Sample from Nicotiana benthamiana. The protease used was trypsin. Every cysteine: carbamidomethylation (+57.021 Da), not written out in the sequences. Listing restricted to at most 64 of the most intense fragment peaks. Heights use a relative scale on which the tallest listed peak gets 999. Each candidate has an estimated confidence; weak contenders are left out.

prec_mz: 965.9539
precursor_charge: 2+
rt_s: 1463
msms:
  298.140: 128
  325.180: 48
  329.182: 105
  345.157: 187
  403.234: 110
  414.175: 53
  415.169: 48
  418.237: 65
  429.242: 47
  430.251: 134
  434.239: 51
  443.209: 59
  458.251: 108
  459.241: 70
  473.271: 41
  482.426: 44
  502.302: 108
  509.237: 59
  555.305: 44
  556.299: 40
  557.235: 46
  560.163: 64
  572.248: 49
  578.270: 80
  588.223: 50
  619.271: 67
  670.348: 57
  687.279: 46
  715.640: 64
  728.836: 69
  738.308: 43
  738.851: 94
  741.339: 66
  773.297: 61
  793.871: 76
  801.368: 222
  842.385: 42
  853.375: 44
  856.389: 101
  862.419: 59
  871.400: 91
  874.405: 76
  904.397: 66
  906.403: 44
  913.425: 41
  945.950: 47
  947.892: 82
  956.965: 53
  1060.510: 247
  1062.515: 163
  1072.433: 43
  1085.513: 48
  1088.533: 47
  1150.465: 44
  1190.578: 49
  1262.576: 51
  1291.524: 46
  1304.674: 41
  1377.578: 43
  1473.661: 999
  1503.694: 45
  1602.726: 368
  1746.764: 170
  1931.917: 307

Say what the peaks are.
  403.234 y(3)
  502.302 y(4)
  862.419 y(7)
  1060.510 y(9)
  1262.576 y(11)
  1473.661 y(13)
  793.871 y(14)^2
  1746.764 y(15)
  345.157 b(3)
  458.251 b(4)
  555.305 b(5)
  871.400 b(8)
  556.299 y(5)-NH3
  728.836 y(13)-NH3^2
  853.375 b(8)-H2O
  430.251 a(4)
  956.965 p-H2O^2

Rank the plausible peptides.
IACLPNSDPTCEAVLDR (confidence 99%)

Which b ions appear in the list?
b3, b4, b5 and b8.